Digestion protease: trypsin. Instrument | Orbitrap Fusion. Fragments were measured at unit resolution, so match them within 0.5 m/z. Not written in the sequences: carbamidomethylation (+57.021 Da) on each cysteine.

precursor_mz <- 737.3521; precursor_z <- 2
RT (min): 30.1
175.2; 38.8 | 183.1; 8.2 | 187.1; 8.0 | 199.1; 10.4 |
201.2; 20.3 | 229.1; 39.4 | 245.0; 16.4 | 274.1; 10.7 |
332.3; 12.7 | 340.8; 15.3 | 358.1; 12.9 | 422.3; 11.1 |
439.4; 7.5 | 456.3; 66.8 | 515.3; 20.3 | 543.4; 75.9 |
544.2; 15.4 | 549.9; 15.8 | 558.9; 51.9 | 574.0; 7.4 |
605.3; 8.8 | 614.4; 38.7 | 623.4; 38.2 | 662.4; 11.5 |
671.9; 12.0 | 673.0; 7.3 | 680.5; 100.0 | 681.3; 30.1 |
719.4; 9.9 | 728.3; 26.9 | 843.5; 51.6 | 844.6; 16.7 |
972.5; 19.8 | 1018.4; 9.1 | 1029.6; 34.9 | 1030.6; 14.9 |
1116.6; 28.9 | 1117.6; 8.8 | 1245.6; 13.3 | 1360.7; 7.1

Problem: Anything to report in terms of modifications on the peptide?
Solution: No, there is none to report.

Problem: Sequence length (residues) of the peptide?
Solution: 13 residues in total.

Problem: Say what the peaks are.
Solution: 175.2 y1, 456.3 y4, 543.4 y5, 680.5 y6, 340.8 y6(2+), 843.5 y7, 422.3 y7(2+), 972.5 y8, 1029.6 y9, 515.3 y9(2+), 1116.6 y10, 558.9 y10(2+), 1245.6 y11, 623.4 y11(2+), 1360.7 y12, 229.1 b2, 358.1 b3, 1018.4 b9, 439.4 y4-NH3, 662.4 y6-H2O, 614.4 y11-H2O(2+), 671.9 y12-H2O(2+), 201.2 a2, 728.3 parent-H2O(2+), 544.2 y5 isotope, 681.3 y6 isotope, 844.6 y7 isotope, 1030.6 y9 isotope, 1117.6 y10 isotope

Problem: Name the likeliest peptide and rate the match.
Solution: LDESGEYHSPALR [99%]

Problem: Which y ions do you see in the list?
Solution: y1, y4, y5, y6, y7, y8, y9, y10, y11 and y12.